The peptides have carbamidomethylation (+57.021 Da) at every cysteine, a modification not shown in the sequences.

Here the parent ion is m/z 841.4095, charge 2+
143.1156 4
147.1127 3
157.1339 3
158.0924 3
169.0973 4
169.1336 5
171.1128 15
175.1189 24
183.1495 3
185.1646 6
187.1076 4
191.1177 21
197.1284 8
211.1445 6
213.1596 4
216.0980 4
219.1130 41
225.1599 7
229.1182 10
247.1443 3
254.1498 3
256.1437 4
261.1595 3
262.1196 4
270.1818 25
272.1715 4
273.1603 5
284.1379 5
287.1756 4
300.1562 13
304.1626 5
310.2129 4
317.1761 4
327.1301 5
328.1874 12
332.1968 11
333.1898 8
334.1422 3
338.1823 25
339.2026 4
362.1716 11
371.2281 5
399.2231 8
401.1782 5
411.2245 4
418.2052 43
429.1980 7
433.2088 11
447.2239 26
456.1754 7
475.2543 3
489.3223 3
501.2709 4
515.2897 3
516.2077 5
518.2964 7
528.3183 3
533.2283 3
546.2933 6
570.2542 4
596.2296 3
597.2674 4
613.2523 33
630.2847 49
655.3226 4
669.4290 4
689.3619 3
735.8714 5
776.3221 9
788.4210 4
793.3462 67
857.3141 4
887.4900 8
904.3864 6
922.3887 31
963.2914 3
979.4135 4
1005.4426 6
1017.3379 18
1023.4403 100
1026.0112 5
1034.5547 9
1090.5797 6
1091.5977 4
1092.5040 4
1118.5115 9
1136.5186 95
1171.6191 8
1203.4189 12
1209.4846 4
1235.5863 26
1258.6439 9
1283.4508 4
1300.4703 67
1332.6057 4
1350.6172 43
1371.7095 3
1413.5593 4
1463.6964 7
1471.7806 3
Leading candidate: FAIDVLTEYPDNER, 0.99
Molecular formula: C75H112N18O26
Explained intensity: 63%
Precursor neutral mass: 1680.804 Da
Assigned peaks: 175.1189 [y1], 304.1626 [y2], 418.2052 [y3], 533.2283 [y4], 630.2847 [y5], 793.3462 [y6], 922.3887 [y7], 1023.4403 [y8], 1136.5186 [y9], 1235.5863 [y10], 1350.6172 [y11], 1463.6964 [y12], 219.1130 [b2], 332.1968 [b3], 447.2239 [b4], 546.2933 [b5], 158.0924 [y1-NH3], 401.1782 [y3-NH3], 516.2077 [y4-NH3], 613.2523 [y5-NH3], 776.3221 [y6-NH3], 904.3864 [y7-H2O], 1118.5115 [y9-H2O], 1332.6057 [y11-H2O], 191.1177 [a2], 518.2964 [a5], 185.1646 [internal-VL-CO], 213.1596 [internal-VL], 229.1182 [internal-ID], 300.1562 [internal-AID], 327.1301 [internal-PDN], 328.1874 [internal-IDV], 399.2231 [internal-AIDV], 456.1754 [internal-PDNE]

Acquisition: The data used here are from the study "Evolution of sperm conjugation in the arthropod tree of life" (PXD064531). Sample conditions: organism: Cuerna striata; material: spermatostyles (pooled from several males); extract: SDS-PAGE gel slice, in-gel tryptic digest; fraction: gel slice 2. Peptides were generated by digestion with trypsin. The data come from Orbitrap Fusion Lumos.